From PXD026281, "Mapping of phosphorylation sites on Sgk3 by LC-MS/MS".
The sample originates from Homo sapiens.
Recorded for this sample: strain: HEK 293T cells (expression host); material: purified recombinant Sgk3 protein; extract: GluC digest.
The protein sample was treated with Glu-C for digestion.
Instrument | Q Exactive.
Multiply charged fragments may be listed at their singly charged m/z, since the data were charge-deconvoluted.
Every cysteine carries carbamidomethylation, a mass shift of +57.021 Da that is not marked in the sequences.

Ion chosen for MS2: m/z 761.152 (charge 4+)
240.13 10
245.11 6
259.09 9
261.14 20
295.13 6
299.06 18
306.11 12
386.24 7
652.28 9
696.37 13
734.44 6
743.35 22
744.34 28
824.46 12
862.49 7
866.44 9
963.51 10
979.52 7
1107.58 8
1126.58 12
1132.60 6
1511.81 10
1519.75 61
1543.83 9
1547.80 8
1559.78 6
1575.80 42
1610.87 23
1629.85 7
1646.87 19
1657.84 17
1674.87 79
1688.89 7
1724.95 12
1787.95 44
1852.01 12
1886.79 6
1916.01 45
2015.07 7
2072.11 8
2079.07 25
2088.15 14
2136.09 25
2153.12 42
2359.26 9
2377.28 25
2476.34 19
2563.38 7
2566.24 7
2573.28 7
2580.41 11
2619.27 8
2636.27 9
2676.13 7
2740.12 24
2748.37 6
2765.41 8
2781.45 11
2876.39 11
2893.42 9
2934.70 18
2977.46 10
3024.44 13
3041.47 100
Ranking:
- KGTVYFKGGKYM(+15.99)QAVIQYGKIVSW(+31.99)LE [low, 45%]
Measured neutral mass: 3040.579 Da
Fragment assignments: 261.14 = y(2), 386.24 = b(4), 696.37 = b(6), 824.46 = b(7), 963.51 = y(8), 1126.58 = y(9), 1132.60 = b(20)(2+), 1511.81 = b(14)-CH4SO, 1547.80 = a(14), 1575.80 = b(14), 1610.87 = b(15)-CH4SO, 1646.87 = a(15), 1657.84 = b(15)-NH3, 1674.87 = b(15), 1787.95 = b(16), 1852.01 = b(17)-CH4SO, 1916.01 = b(17), 2015.07 = b(18)-CH4SO, 2072.11 = b(19)-CH4SO, 2079.07 = b(18), 2136.09 = b(19), 2359.26 = b(21)-H2O, 2377.28 = b(21), 2476.34 = b(22), 2563.38 = b(23), 2781.45 = b(24)